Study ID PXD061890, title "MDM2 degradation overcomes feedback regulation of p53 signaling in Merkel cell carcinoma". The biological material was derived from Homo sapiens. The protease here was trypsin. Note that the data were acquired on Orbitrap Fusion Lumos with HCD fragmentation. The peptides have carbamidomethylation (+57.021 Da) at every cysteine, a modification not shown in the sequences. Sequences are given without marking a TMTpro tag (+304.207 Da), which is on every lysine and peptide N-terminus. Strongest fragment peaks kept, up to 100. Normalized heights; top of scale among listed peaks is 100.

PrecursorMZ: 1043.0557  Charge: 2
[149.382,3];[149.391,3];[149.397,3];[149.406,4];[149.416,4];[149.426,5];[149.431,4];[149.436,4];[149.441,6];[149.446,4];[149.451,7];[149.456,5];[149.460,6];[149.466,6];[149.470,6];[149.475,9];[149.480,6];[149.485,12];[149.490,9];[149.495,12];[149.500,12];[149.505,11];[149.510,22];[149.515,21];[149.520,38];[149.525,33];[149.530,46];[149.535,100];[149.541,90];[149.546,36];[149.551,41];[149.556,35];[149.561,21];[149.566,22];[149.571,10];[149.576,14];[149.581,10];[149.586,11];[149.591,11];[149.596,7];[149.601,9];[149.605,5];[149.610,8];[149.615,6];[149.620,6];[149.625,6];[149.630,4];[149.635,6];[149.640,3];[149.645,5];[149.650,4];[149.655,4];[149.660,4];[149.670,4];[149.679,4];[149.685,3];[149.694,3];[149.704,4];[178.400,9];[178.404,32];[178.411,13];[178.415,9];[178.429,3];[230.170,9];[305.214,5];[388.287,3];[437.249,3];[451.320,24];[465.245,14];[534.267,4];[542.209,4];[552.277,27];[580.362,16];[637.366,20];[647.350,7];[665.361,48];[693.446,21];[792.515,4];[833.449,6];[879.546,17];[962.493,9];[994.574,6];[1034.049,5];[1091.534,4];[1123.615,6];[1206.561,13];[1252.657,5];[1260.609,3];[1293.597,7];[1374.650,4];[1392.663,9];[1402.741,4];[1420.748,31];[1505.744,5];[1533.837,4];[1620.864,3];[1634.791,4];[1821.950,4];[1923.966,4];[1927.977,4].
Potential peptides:
1) CSLPAEEDSVLEK, probability 0.99
Calculated mass: 2084.0957 Da
Share of listed intensity explained: 27%
From protein: Microtubule-associated protein 4 (MAP4, P27816)
Location: 635-647
Taxon: Homo sapiens
Matched peaks: 305.214 whole tag; 437.249 a1; 451.320 y1; 465.245 b1; 534.267 b2-H2O; 542.209 int. PAEED; 552.277 b2; 580.362 y2; 637.366 a3; 647.350 b3-H2O; 665.361 b3; 693.446 y3; 792.515 y4; 833.449 b5; 879.546 y5; 962.493 b6; 994.574 y6; 1034.049 p-H2O++; 1091.534 b7; 1123.615 y7; 1206.561 b8; 1252.657 y8; 1293.597 b9; 1374.650 b10-H2O; 1392.663 b10; 1402.741 y10-H2O; 1420.748 y10; 1505.744 b11; 1533.837 y11; 1620.864 y12; 1634.791 b12